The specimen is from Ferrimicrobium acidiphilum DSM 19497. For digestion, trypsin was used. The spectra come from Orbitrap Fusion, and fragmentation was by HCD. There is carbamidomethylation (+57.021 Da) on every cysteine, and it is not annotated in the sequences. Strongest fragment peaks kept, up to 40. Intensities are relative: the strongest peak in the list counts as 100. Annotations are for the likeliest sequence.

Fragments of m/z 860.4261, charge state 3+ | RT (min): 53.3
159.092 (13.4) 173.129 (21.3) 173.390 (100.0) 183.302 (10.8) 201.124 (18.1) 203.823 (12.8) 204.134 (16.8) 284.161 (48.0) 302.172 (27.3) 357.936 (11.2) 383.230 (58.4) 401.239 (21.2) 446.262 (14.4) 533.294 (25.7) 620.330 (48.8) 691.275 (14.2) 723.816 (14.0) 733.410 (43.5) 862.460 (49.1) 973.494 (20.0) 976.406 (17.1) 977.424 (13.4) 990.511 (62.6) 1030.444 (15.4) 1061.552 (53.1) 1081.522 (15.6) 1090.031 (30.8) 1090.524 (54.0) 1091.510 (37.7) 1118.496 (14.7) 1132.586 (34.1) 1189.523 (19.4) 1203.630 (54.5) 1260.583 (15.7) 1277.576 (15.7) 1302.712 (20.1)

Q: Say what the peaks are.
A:
ion	m/z
Imm-W	159.09
a2	173.13
b2	201.12
y2	204.13
b3-H2O	284.16
b3	302.17
b4-H2O	383.23
b4	401.24
y4	446.26
y5	533.29
y6	620.33
internal-PNNYSD	691.28
y7	733.41
y8	862.46
y9-NH3	973.49
y9	990.51
y10	1061.55
y20-NH3^2+	1081.52
y20^2+	1090.03
y20^2+ isotope	1090.52
b10	1091.51
y11	1132.59
y12	1203.63
b11	1277.58
y13	1302.71

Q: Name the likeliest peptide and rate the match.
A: SITVPNNYSDWVAAAQEISSELGK (prob. 99%)

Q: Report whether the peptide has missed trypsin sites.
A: Zero.

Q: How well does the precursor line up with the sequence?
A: The m/z should be 860.4256 in theory, so the error is +0.5 ppm.